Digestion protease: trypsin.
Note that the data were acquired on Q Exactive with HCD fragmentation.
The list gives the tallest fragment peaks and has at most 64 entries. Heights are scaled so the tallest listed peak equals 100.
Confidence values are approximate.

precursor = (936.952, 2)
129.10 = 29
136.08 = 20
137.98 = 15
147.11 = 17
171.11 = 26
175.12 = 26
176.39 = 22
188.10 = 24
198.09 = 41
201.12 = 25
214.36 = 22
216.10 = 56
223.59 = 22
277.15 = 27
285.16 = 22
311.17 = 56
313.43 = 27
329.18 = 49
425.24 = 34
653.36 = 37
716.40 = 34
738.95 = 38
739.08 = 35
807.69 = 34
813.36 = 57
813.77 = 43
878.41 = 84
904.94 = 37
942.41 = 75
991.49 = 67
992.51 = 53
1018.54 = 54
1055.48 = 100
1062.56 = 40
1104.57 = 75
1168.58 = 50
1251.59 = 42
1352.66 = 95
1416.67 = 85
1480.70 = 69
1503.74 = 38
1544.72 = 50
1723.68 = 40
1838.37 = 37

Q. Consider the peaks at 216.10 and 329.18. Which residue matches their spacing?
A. That is a gap of 113.08, so it matches leucine or isoleucine (L/I) (residue mass 113.08).

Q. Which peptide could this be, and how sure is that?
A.
1. NTIQTM(ox)ILEQYEAM(ox)R, probability 0.99

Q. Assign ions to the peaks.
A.
136.08,imm Y
175.12,y1
188.10,a2
198.09,b2-H2O
216.10,b2
311.17,b3-H2O
329.18,b3
813.36,y6
942.41,y7
991.49,y8-CH4SO
1055.48,y8
1104.57,y9-CH4SO
1168.58,y9
1352.66,y11-CH4SO
1416.67,y11
1480.70,b12
1544.72,y12

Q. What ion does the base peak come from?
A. m/z 1055.48 = y8; the last 8 residues (LEQYEAMR), charge 1+.

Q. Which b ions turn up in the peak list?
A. b2, b3 and b12.

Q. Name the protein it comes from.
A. Putative septation protein SpoVG (spoVG, B0MG59, Anaerostipes caccae), residues 70 to 84.